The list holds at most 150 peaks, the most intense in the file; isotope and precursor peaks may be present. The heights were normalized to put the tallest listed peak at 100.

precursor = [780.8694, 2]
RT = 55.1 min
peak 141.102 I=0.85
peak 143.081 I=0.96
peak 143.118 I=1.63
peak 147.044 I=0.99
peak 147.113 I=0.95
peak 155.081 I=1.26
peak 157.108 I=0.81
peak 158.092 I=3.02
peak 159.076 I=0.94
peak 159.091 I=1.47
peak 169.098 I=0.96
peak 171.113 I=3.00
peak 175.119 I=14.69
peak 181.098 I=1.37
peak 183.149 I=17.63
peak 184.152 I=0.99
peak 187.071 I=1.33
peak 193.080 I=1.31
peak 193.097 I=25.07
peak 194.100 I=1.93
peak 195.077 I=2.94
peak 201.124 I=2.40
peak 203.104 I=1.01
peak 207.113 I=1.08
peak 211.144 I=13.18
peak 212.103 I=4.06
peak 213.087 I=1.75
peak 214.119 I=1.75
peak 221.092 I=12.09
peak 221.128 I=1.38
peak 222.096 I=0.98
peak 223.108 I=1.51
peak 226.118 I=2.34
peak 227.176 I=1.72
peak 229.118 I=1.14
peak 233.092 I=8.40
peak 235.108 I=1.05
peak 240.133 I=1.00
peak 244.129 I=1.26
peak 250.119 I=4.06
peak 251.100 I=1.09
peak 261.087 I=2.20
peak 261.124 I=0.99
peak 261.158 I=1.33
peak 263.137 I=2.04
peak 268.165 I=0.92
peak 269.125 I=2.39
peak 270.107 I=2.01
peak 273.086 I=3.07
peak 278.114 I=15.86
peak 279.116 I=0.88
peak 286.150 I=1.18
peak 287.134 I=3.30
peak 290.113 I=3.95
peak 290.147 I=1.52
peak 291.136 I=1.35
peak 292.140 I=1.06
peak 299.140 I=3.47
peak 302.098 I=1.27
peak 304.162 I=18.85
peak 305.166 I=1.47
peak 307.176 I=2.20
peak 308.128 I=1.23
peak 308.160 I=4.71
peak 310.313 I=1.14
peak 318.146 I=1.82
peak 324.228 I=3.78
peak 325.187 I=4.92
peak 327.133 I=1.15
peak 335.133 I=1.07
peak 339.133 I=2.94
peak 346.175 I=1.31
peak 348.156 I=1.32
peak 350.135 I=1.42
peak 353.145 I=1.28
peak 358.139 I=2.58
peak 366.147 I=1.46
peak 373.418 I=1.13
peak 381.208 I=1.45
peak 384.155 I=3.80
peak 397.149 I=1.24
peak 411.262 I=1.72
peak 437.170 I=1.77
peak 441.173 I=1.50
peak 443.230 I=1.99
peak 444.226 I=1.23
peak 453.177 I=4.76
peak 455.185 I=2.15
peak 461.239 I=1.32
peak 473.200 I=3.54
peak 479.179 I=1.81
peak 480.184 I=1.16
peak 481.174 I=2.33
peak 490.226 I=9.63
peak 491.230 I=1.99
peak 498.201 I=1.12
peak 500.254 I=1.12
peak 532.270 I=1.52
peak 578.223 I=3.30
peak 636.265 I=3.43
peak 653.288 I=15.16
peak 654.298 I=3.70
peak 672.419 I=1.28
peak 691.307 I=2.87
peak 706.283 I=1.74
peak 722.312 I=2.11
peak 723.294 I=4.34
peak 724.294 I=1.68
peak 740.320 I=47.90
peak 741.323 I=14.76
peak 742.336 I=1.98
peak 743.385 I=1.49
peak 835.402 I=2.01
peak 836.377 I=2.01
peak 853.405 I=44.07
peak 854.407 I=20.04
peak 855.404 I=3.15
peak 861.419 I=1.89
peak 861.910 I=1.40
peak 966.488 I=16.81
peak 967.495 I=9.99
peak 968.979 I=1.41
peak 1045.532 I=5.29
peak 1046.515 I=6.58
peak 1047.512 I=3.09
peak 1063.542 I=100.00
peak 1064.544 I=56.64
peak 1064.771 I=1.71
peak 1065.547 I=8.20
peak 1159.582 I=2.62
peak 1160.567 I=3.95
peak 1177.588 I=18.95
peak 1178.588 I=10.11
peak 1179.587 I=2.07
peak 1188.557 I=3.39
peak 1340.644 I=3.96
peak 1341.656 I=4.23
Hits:
  GYYNPLLSYGEER (confident)
Modifications: none
Elemental formula: C71H101N17O23
Theoretical neutral mass: 1559.7256 Da
Precursor mass error: -0.9 ppm
Protein: Tryptophan synthase (MMYC01_201507, A0A175WEK8)
Location: 101-113
Species: Madurella mycetomatis
Neutral mass: 1559.724 Da
Termini: one end was not made by the enzyme
Order taken from the database: G1-Y2, G10-E11
Assignments: 1063.542: y(9), 1064.544: y(9) iso1, 740.320: y(6), 853.405: y(7), 193.097: a(2), 854.407: y(7) iso1, 1177.588: y(10), 304.162: y(2), 183.149: int(PL-CO), 966.488: y(8), 278.114: int(YN), 653.288: y(5), 741.323: y(6) iso1, 175.119: y(1), 211.144: int(PL), 221.092: b(2), 1178.588: y(10) iso1, 967.495: y(8) iso1, 490.226: y(4), 233.092: int(SY-H2O), 1065.547: y(9) iso2, 1046.515: y(9)-NH3, 1045.532: y(9)-H2O, 325.187: int(NPL), 723.294: y(6)-NH3, 1341.656: y(11) iso1, 212.103: int(NP), 250.119: int(YN-CO), 1340.644: y(11), 1160.567: y(10)-NH3, 384.155: b(3), 324.228: int(PLL), 473.200: y(4)-NH3, 299.140: int(YY-CO), 636.265: y(5)-NH3, 287.134: y(2)-NH3, 578.223: b(5)-NH3, 855.404: y(7) iso2, 1047.512: y(9)-NH3 iso1, 158.092: y(1)-NH3, 691.307: b(6)-NH3, 1159.582: y(10)-H2O, 201.124: int(LS), 481.174: b(4)-NH3, 722.312: y(6)-H2O, 1179.587: y(10) iso2, 836.377: y(7)-NH3, 835.402: y(7)-H2O, 491.230: y(4) iso1, 194.100: a(2) iso1, 479.179: int(YGEE), 411.262: int(PLLS), 227.176: int(LL), 724.294: y(6)-NH3 iso1, 532.270: y(9)++, 223.108: int(SY-CO), 441.173: int(YYN), 305.166: y(2) iso1, 366.147: b(3)-H2O, 350.135: int(YGE), 187.071: int(GE), 286.150: y(2)-H2O, 480.184: int(YGEE) iso1, 327.133: int(YY), 498.201: b(4), 251.100: int(SY), 184.152: int(PL-CO) iso1, 222.096: b(2) iso1, 159.076: int(GE-CO), 279.116: int(YN) iso1, 157.108: y(1)-H2O

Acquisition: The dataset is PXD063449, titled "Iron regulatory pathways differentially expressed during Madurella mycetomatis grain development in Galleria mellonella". Sampled organism(s): Madurella mycetomatis. Experimental condition: strain: MM55; material: mycelia; treatment: iron limitation; time: 7 days; medium: iron-deplete yeast nitrogen base with glucose and glutamine, pH 6.5; extract: SDS lysate, FASP tryptic digest. The digest was prepared with trypsin. The instrument was Q Exactive, and the fragmentation method was HCD.